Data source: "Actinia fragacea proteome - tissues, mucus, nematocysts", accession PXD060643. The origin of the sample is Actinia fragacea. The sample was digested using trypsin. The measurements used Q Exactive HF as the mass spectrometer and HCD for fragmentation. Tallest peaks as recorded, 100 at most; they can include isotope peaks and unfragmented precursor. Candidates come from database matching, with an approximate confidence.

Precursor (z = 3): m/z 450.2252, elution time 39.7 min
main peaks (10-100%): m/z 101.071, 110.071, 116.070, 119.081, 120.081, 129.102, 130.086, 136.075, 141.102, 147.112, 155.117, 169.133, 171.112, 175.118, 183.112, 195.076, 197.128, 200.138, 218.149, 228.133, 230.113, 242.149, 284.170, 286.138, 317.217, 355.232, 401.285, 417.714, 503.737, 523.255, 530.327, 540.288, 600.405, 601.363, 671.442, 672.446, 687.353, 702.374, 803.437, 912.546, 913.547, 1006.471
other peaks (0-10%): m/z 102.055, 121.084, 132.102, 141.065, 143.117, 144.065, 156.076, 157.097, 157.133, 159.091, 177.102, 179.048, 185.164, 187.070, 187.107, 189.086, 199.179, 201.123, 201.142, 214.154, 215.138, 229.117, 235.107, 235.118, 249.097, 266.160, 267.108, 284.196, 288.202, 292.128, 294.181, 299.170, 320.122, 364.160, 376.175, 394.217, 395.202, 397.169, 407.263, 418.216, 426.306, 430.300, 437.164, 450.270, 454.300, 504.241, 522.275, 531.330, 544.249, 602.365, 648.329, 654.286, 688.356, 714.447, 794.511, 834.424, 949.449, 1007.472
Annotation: 147.112 y1+ +K; 284.170 y2+ +H; 540.288 y4+ +QQ; 687.353 y5+ +F; 834.424 y6+ +F; 417.714 y6++; 949.449 y7+ +D; 1006.471 y8+ +G; 503.737 y8++; 230.113 b2+ +TQ; 129.102 y1-H2O+; 130.086 y1-NH3+; 266.160 y2-H2O+; 394.217 y3-H2O+; 395.202 y3-NH3+; 522.275 y4-H2O+; 523.255 y4-NH3+; 286.138 int. LGD; 299.170 int. QLG; 320.122 int. GDF; 101.071 imm Q; 110.071 imm H; 120.081 imm F; 121.084 imm F isotope; 418.216 y6++ isotope; 504.241 y8++ isotope; 688.356 y5+ isotope; 1007.472 y8+ isotope
Top hit: TQLGDFFQQHK, probability 99%
Mods: none
Precursor error: -2.5 ppm
Backbone bonds with an ion: 8 of 10
Neutral mass: 1347.654 Da
Residues whose order the peaks leave open: T1-Q2
Apparently also in the isolation window: APEHPTIAEILR/3 at m/z 449.59, with 175.118 y1+; 288.202 y2+; 401.285 y3+; 530.327 y4+; 601.363 y5+; 714.447 y6+; 912.546 y8+